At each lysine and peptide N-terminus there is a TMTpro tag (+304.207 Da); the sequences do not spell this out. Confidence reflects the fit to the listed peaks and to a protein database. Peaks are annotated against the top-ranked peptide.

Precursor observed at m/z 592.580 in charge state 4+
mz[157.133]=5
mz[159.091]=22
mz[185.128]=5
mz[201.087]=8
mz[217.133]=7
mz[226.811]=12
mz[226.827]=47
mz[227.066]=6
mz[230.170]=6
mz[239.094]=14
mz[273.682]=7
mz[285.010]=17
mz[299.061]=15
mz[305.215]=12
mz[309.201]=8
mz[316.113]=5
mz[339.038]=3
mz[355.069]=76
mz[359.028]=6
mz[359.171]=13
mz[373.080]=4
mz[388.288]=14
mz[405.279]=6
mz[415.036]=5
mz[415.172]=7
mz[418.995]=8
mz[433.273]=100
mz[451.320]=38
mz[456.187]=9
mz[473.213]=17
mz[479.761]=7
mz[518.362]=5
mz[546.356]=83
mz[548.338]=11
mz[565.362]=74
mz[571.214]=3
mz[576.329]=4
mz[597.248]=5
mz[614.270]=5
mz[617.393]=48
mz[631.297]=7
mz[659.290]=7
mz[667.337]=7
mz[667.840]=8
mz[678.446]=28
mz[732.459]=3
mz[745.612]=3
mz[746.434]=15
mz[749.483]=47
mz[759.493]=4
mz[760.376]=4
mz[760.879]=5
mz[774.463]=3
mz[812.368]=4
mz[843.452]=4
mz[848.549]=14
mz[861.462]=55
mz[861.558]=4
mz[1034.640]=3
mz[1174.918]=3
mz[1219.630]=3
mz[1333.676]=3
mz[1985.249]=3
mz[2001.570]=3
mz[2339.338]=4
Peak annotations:
451.320 → y1+ +K
565.362 → y2+ +N
678.446 → y3+ +L
749.483 → y4+ +A
848.549 → y5+ +V
1034.640 → y6+ +W
433.273 → b1+ +Q
546.356 → b2+ +L
617.393 → b3+ +A
746.434 → b4+ +E
861.462 → b5+ +D
1219.630 → b8+ +PFN
1333.676 → b9+ +N
548.338 → y2-NH3+
732.459 → y4-NH3+
843.452 → b5-H2O+
405.279 → a1+
518.362 → a2+
157.133 → int. LA-CO
185.128 → int. LA
201.087 → int. AE
316.113 → int. AED
359.171 → int. PFN
415.172 → int. NNW
473.213 → int. PFNN
659.290 → int. PFNNW
159.091 → immonium W
305.215 → intact tag
Best match: QLAEDPFNNWVALNK
Estimated confidence: confident, 99%
Other candidates: none close
PTMs: only the fixed ones
Bond coverage: 12 of 14
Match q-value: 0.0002
Residues whose order the peaks leave open: P6-N8

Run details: Proteolysis was carried out with trypsin. Spectra were acquired on Orbitrap Fusion Lumos.